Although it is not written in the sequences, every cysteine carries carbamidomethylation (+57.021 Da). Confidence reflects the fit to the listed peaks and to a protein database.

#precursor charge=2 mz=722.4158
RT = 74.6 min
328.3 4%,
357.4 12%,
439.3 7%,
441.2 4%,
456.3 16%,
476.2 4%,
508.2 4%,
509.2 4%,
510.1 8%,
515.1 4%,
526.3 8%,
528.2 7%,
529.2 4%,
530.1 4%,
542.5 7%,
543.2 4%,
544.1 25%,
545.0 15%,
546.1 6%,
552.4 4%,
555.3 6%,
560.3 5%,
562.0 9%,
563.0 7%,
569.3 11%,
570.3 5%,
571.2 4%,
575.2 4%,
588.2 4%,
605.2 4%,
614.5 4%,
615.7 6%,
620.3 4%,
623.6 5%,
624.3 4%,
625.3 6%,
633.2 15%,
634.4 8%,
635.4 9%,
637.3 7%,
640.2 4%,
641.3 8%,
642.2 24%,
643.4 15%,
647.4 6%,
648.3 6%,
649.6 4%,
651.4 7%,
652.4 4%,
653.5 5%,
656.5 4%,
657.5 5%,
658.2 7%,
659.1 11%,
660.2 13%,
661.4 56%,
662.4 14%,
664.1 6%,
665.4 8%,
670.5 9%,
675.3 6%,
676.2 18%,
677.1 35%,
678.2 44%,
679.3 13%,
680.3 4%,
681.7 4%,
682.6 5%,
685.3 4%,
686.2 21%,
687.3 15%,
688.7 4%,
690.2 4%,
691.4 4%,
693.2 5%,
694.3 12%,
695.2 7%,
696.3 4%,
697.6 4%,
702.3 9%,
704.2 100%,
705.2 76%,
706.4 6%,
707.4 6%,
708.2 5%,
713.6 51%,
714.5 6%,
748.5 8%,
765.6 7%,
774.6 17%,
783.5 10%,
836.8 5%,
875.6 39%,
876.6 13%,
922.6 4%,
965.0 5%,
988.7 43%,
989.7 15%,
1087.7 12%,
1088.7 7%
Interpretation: QDLVITLPFELR, 0.99
Chemical formula: C67H110N16O19 | Calculated mass: 1442.8133 Da | Mass error: +2.6 ppm | Explained intensity: 31% | Backbone bonds with an ion: 5 of 11 | Organism: Homo sapiens | Neutral mass: 1442.817 Da | Stretches of unproven order: Q1-L3, P8-R12
Fragment ions:
y5 661.4
y6 774.6
y7 875.6
y8 988.7
y9 1087.7
b3 357.4
b4 456.3
b5 569.3
b6 670.5
b7 783.5
b4-NH3 439.3
b5-NH3 552.4
b6-NH3 653.5
b7-H2O 765.6
p-H2O(2+) 713.6
b5 M+1 570.3
y5 M+1 662.4
y7 M+1 876.6
y8 M+1 989.7
y9 M+1 1088.7

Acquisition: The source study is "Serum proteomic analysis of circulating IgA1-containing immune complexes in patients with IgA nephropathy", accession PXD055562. Source organism: Homo sapiens. Sample details: material: blood serum. Enzymatic digestion was performed using trypsin. Instrument | LTQ Orbitrap Velos. MS2 resolution: low (0.5 m/z tolerance).